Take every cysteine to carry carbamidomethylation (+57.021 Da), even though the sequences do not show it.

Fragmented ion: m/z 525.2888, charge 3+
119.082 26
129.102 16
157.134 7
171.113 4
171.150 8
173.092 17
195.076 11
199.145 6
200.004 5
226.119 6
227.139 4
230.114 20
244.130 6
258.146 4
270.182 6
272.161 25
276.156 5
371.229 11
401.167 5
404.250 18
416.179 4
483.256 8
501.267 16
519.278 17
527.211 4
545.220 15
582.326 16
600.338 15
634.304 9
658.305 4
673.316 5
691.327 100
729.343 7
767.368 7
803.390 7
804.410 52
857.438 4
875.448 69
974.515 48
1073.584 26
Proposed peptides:
1) TQTAVVVAIGDDKEK (high)
Modifications: none; Monoisotopic mass: 1572.8359 Da; Precursor mass error: +5.5 ppm; Intensity explained: 84%; Precursor neutral mass: 1572.845 Da
Ion assignments:
m/z 691.327: y6
m/z 875.448: y8
m/z 804.410: y7
m/z 974.515: y9
m/z 1073.584: y10
m/z 272.161: int(TAV)
m/z 230.114: b2
m/z 404.250: y3
m/z 519.278: y4
m/z 173.092: int(TA)
m/z 582.326: b6-H2O
m/z 501.267: b5
m/z 129.102: y1-H2O
m/z 600.338: b6
m/z 371.229: int(TAVV)
m/z 634.304: y5
m/z 483.256: b5-H2O
m/z 171.150: int(VV-CO)
m/z 270.182: int(AVV)
m/z 199.145: int(VV)
m/z 244.130: int(DK)
m/z 673.316: y6-H2O
m/z 276.156: y2
m/z 401.167: int(IGDD)
m/z 857.438: y8-H2O
m/z 171.113: int(AV)
m/z 258.146: y2-H2O
m/z 416.179: int(GDDK)

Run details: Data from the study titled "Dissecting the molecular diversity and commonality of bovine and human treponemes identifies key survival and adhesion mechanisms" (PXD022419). Recorded for this sample: organism: Treponema phagedenis; material: cell pellet. The protease used was trypsin. Note that the instrument was Q Exactive.